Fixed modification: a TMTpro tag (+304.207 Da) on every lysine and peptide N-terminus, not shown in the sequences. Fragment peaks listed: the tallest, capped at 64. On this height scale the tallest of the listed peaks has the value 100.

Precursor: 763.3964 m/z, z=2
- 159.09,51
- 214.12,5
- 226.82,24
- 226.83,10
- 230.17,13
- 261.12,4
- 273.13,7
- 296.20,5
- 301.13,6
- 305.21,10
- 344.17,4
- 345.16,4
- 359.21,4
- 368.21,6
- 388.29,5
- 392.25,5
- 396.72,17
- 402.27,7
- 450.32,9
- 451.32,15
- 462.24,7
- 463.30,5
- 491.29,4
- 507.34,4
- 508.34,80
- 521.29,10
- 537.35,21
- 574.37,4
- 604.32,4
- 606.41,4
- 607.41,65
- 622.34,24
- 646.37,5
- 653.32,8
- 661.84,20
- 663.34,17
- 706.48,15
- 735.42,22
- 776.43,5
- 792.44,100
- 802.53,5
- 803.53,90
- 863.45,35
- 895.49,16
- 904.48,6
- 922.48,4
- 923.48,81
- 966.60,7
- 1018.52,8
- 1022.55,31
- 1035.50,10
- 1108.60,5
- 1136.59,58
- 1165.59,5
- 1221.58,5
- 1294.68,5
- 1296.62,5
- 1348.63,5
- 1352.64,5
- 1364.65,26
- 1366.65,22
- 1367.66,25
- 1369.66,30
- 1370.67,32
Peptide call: WGDIQNFWR 0.90
Modifications: only the fixed ones
Formula: C66[13C]7H101N17[15N]2O17
Mass error: -1.0 ppm
Explained intensity: 14%
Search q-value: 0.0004
Species: Bdellovibrio bacteriovorus
Stretches of unproven order: G2-D3, W8-R9
Fragment assignments:
159.09	Imm-W
863.45	y6
663.34	b3
1035.50	y8
305.21	cleaved tag
1018.52	b6
904.48	b5
1165.59	b7
776.43	b4
463.30	a1
491.29	b1
344.17	y2-NH3
Probable co-eluting peptide: SETLGMVNWYPVVGK/3 at m/z 763.42, with y1 451.32, y2 508.34, b2 521.29, y3 607.41, b3 622.34, y4 706.48, b4 735.42, b5 792.44, y5 803.53, b6 923.48, y6 966.60, b7 1022.55, b8 1136.59

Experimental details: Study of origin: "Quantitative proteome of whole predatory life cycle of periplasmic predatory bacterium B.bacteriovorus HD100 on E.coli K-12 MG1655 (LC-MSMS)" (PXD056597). Source organism: Bdellovibrio bacteriovorus HD100. Recorded for this sample: strain: HD100 and K-12 MG1655; material: cell pellet; genotype: wild type; medium: Ca/HEPES buffer. Protein cleavage by trypsin. Spectra from Orbitrap Fusion Lumos.